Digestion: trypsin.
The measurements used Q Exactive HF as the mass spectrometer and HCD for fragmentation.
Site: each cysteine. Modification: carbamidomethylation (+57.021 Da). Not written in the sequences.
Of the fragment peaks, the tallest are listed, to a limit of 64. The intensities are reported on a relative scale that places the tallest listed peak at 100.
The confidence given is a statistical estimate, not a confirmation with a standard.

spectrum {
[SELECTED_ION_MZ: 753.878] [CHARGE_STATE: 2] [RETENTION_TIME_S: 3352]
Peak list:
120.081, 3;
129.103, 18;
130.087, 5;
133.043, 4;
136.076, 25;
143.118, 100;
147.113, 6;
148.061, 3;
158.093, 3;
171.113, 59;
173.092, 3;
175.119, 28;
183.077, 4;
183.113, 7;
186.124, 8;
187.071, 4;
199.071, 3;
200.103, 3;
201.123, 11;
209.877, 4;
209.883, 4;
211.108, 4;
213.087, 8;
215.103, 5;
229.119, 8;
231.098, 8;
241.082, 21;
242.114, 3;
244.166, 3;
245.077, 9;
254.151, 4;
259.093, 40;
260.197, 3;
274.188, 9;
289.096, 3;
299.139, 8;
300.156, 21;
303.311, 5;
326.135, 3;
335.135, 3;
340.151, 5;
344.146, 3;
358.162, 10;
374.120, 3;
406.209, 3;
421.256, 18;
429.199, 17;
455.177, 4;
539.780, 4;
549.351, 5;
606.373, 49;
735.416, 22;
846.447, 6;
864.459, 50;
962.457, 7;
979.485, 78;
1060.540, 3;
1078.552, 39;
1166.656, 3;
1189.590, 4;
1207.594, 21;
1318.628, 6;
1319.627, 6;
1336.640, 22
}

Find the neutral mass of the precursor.
Evaluating 2 × (m/z − 1.00728) gives 1505.741 Da.

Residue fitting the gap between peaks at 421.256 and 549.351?
The gap equals 128.095 and corresponds to lysine (K), which has a residue mass of 128.095.

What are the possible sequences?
{"AVEEVDEEGKFVR": 0.99}

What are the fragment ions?
175.119 -> y1, 274.188 -> y2, 421.256 -> y3, 549.351 -> y4, 606.373 -> y5, 735.416 -> y6, 864.459 -> y7, 979.485 -> y8, 1078.552 -> y9, 539.780 -> y9++, 1207.594 -> y10, 1336.640 -> y11, 171.113 -> b2, 300.156 -> b3, 429.199 -> b4, 158.093 -> y1-NH3, 846.447 -> y7-H2O, 962.457 -> y8-NH3, 1060.540 -> y9-H2O, 1189.590 -> y10-H2O, 1318.628 -> y11-H2O, 143.118 -> a2, 186.124 -> internal-GK, 187.071 -> internal-EG, 201.123 -> internal-VE-CO, 211.108 -> internal-VE-H2O, 215.103 -> internal-VD, 229.119 -> internal-VE, 231.098 -> internal-EE-CO, 241.082 -> internal-EE-H2O, 245.077 -> internal-DE, 259.093 -> internal-EE, 326.135 -> internal-EVD-H2O, 340.151 -> internal-VEE-H2O, 344.146 -> internal-EVD, 358.162 -> internal-VEE, 374.120 -> internal-DEE, 120.081 -> imm(F), 1319.627 -> y11-H2O iso1

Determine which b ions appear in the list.
b2, b3 and b4.

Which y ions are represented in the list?
y1, y2, y3, y4, y5, y6, y7, y8, y9, y10 and y11.